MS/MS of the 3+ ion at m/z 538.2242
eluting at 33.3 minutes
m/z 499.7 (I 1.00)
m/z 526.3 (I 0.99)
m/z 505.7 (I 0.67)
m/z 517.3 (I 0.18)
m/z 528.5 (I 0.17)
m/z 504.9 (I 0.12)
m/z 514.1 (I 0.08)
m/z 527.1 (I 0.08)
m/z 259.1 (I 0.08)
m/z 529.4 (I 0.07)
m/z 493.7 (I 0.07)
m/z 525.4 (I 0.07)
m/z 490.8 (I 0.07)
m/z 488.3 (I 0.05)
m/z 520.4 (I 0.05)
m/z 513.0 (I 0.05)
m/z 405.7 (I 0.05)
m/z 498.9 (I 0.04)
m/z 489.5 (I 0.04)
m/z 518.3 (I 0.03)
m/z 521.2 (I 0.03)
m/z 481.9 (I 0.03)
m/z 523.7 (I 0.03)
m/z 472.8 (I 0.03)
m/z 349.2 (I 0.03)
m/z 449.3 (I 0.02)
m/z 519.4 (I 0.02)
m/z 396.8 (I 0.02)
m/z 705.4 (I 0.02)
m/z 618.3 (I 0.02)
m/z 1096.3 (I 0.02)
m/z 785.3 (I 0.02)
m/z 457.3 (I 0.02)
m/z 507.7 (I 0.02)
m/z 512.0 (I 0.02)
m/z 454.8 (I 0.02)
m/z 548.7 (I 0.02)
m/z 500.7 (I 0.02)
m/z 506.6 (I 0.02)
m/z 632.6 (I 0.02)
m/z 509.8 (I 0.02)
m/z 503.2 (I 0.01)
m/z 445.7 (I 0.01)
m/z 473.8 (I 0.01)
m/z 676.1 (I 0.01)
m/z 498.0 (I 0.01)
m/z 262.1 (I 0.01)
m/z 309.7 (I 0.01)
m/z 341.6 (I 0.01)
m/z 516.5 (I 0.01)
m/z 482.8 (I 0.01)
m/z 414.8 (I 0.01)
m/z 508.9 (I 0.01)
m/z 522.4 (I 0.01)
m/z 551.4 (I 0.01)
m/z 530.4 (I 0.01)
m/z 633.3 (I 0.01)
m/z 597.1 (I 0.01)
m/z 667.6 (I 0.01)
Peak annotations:
y3 +SSR 349.2
y5 +PA 517.3
y5 2+ 259.1
y6 +T 618.3
y7 +S 705.4
y9 2+ +T[Phospho]Q 507.7
b10 1096.3
b8-H3PO4 2+ 405.7
b9-H3PO4 2+ 449.3
b10-H3PO4 2+ 499.7
p-H3PO4 3+ 505.7
y5 isotope 518.3
Rank 1: HDTSAST[Phospho]QSTPASSR (50%); alternatively HDTSAS[Phospho]TQSTPASSR (30%); alternatively HDTS[Phospho]ASTQSTPASSR (5%); alternatively HDTSASTQS[Phospho]TPASSR (5%)
The site of the modification is ambiguous.
Species: Mus musculus
Measured neutral mass: 1611.651 Da

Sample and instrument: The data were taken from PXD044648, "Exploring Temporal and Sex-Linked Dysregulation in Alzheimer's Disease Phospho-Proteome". The biological material was derived from Mus musculus. Global hippocampal phosphoproteome profiling of the 5XFAD familial Alzheimer's disease mouse model versus wild-type mice across three ages (three, six and nine months) with equal numbers of males and females. These runs belong to the nine-month time point. The digestion used trypsin. Data were collected with CID fragmentation on LTQ Orbitrap Elite. Fragments were measured at unit resolution, so match them within 0.5 m/z.